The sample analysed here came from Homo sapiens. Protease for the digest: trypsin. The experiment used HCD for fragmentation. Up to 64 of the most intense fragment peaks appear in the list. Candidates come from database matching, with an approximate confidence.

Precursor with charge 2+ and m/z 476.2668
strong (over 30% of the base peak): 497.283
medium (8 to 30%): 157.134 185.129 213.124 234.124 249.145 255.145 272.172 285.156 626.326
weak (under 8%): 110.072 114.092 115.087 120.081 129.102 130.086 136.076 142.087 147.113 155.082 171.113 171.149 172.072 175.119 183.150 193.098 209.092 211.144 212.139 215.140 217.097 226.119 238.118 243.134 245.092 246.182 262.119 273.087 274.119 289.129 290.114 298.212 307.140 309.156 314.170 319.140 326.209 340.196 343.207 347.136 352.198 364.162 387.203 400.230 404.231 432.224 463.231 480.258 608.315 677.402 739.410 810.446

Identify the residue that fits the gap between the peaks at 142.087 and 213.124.
Peak-to-peak difference 71.037; matches alanine (A), residue mass 71.037.

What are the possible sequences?
[Acetyl]-VAIEPGAPR
ID confidence: secure, 99%

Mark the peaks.
114.09 a1, 142.09 b1, 155.08 internal PG, 175.12 y1, 185.13 a2, 213.12 b2, 215.14 internal IE-CO, 226.12 internal PGA, 243.13 internal IE, 249.15 y5^2+, 255.15 y2-NH3, 272.17 y2, 298.21 a3, 314.17 internal AIE, 326.21 b3, 343.21 y3, 400.23 y4, 480.26 y5-NH3, 497.28 y5, 608.32 y6-H2O, 626.33 y6, 739.41 y7, 810.45 y8

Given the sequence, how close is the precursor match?
m/z calculated: 476.2665. Resulting error: +0.5 ppm.

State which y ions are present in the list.
y1, y2, y3, y4, y5, y6, y7 and y8.